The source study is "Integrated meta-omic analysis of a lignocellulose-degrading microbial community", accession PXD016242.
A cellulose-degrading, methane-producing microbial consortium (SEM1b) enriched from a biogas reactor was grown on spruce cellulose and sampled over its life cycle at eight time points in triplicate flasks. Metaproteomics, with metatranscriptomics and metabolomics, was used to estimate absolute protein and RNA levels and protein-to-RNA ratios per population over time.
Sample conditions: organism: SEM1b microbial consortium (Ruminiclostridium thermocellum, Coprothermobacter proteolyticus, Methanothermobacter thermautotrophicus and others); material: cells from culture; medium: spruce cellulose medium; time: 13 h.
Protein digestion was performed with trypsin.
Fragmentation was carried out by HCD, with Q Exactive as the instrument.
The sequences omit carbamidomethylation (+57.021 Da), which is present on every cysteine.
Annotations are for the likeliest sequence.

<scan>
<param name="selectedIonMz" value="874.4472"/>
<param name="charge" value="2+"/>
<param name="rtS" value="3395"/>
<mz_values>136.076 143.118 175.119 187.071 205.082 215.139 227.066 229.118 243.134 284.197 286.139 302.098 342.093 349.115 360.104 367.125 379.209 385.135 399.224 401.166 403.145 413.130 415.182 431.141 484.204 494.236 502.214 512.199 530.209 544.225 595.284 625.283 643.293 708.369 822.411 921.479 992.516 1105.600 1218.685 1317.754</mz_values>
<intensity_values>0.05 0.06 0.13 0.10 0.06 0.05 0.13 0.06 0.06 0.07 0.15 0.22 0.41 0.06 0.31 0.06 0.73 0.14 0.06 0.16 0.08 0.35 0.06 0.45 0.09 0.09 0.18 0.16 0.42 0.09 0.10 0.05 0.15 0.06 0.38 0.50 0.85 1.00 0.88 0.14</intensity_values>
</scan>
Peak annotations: 175.119 y1 +R, 379.209 y3 +GF, 494.236 y4 +D, 595.284 y5 +T, 708.369 y6 +L, 822.411 y7 +N, 921.479 y8 +V, 992.516 y9 +A, 1105.600 y10 +L, 1218.685 y11 +I, 1317.754 y12 +V, 360.104 b3 +EDD, 431.141 b4 +A, 530.209 b5 +V, 643.293 b6 +I, 227.066 b2-H2O, 342.093 b3-H2O, 413.130 b4-H2O, 512.199 b5-H2O, 625.283 b6-H2O, 403.145 a4, 502.214 a5, 187.071 int(DA), 215.139 int(LT), 284.197 int(AVI), 286.139 int(DAV), 302.098 int(DDA), 399.224 int(DAVI), 401.166 int(DDAV)
Best hit: EDDAVILAVNLTDGFR
Confidence in the match: 99%
Not ruled out: none
PTMs: none; Molecular formula: C76H122N20O27; Theoretical neutral mass: 1746.8788 Da; Mass error: +0.6 ppm; Explained intensity: 91%; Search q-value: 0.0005; Precursor neutral mass: 1746.880 Da